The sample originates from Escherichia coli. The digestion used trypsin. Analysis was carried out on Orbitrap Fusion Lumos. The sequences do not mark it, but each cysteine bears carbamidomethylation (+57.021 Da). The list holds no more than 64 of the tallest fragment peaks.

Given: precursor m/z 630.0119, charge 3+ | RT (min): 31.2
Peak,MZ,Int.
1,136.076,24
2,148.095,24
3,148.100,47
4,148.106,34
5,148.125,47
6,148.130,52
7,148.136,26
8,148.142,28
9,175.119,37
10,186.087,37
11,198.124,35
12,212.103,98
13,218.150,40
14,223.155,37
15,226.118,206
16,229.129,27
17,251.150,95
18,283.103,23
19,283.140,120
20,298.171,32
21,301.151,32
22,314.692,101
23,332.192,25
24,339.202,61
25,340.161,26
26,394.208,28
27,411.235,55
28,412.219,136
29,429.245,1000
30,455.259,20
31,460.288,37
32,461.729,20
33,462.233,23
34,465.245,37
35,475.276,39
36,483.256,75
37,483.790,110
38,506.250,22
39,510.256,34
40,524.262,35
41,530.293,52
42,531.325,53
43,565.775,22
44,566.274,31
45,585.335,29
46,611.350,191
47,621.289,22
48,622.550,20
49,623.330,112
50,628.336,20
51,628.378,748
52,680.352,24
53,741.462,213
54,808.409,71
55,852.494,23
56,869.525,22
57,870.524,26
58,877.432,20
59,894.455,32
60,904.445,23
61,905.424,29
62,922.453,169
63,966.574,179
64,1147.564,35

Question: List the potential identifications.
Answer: HLSWVGQNPQLPAATLR
Confidence: 99%

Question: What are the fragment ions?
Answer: 175.119 (y1); 186.087 (internal GQ); 198.124 (internal PQ-28); 212.103 (internal NP); 223.155 (a2); 226.118 (internal PQ); 251.150 (b2); 314.692 (y6^2); 339.202 (internal PQL); 340.161 (internal QNP); 460.288 (y4); 461.729 (b8^2); 462.233 (b8^2 M+1); 475.276 (y9-17^2); 483.790 (y9^2); 506.250 (b4-18); 510.256 (b9^2); 524.262 (b4); 531.325 (y5); 565.775 (b10-17^2); 566.274 (b10-17^2 M+1); 611.350 (y6-17); 623.330 (b5); 628.378 (y6); 680.352 (b6); 741.462 (y7); 808.409 (b7); 852.494 (y8-17); 869.525 (y8); 894.455 (a8); 904.445 (b8-18); 905.424 (b8-17); 922.453 (b8); 966.574 (y9); 1147.564 (b10)

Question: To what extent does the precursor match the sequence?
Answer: Computed m/z 630.0111, giving +1.2 ppm error.